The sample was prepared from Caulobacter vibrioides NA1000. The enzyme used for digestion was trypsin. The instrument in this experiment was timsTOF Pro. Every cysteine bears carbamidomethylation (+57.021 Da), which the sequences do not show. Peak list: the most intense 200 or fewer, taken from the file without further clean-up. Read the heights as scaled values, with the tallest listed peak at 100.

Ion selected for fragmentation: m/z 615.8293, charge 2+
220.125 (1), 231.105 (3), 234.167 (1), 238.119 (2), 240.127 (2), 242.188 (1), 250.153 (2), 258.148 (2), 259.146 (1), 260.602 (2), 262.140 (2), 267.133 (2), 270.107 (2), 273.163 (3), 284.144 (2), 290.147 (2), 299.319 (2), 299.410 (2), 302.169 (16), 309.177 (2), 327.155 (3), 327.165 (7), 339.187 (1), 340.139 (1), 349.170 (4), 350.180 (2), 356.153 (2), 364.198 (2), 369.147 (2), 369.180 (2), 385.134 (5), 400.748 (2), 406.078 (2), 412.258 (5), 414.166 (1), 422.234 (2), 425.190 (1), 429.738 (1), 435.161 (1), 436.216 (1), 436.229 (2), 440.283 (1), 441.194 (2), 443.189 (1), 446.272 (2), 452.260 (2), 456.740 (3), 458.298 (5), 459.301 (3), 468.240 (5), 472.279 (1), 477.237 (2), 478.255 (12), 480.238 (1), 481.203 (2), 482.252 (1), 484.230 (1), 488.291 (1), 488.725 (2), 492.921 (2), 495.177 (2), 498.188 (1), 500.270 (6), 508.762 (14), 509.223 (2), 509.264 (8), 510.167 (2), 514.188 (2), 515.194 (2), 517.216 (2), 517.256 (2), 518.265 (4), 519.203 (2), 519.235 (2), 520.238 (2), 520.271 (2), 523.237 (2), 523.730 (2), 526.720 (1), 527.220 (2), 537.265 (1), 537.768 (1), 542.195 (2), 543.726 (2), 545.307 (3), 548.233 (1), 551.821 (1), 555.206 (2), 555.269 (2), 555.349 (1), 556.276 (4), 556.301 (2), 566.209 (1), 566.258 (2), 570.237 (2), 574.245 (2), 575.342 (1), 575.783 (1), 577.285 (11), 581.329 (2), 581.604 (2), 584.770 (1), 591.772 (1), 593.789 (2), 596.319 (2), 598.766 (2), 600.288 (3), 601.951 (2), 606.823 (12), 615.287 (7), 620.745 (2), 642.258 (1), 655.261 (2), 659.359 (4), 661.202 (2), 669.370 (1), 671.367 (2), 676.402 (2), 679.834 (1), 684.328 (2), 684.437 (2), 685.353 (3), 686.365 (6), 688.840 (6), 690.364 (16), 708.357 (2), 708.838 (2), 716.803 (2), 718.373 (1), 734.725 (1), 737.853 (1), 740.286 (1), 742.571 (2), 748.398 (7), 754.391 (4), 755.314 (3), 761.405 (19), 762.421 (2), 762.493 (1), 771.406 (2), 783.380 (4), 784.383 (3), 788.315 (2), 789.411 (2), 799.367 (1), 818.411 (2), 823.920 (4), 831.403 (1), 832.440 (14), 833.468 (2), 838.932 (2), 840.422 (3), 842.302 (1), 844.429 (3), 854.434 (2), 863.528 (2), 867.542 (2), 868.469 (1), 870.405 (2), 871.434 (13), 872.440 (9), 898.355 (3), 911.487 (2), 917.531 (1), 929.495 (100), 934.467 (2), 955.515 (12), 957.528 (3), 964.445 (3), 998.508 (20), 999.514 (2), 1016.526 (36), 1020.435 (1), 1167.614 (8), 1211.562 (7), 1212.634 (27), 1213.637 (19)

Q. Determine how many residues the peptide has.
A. It contains 12 residues.

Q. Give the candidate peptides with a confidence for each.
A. TLSPAALDLSDK - 99%

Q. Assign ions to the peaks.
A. 929.495 [y9]; 1016.526 [y10]; 998.508 [y10-H2O]; 761.405 [y7]; 690.364 [y6]; 302.169 [b3]; 832.440 [y8]; 508.762 [y10^2]; 606.823 [precursor-H2O^2]; 577.285 [y5]; 509.264 [y10^2 isotope]; 327.165 [internal SPAA]; 349.170 [y3]; 456.740 [y9-NH3^2]; 999.514 [y10-H2O isotope]; 581.329 [internal PAALDL]; 911.487 [y9-H2O]; 262.140 [y2]; 556.301 [y11-H2O^2]

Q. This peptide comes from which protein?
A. Zinc-dependent metalloprotease, MMP subfamily 2 (CCNA_03467, A0A0H3CF07), residues 633 to 644.

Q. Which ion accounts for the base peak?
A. That peak, m/z 929.495, is y9: the last 9 residues (PAALDLSDK), charge 1+.

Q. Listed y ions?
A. y2, y3, y5, y6, y7, y8, y9 and y10.